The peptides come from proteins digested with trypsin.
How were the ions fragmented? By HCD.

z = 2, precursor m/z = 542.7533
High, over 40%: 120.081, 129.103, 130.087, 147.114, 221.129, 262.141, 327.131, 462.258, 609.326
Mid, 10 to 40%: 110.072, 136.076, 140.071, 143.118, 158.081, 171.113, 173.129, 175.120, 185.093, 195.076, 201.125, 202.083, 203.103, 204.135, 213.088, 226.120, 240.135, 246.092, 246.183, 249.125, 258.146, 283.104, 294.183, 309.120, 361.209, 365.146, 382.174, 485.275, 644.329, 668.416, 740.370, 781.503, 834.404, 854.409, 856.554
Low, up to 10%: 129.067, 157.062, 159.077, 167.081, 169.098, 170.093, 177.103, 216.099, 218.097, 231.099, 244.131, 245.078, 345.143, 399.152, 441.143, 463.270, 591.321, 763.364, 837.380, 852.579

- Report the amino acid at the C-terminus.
  It is lysine (K).

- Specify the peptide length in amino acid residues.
  9 residues long.

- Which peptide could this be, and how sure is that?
  ETNMFTVDK
Match confidence: 99%

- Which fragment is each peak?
  147.114 is y1 | 262.141 is y2 | 361.209 is y3 | 462.258 is y4 | 609.326 is y5 | 740.370 is y6 | 854.409 is y7 | 231.099 is b2 | 345.143 is b3 | 129.103 is y1-H2O | 130.087 is y1-NH3 | 244.131 is y2-H2O | 591.321 is y5-H2O | 837.380 is y7-NH3 | 213.088 is b2-H2O | 327.131 is b3-H2O | 203.103 is a2 | 120.081 is F immonium

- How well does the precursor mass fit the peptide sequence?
  That is an error of +1.3 ppm, since the calculated m/z is 542.7526.

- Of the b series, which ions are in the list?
  b2 and b3.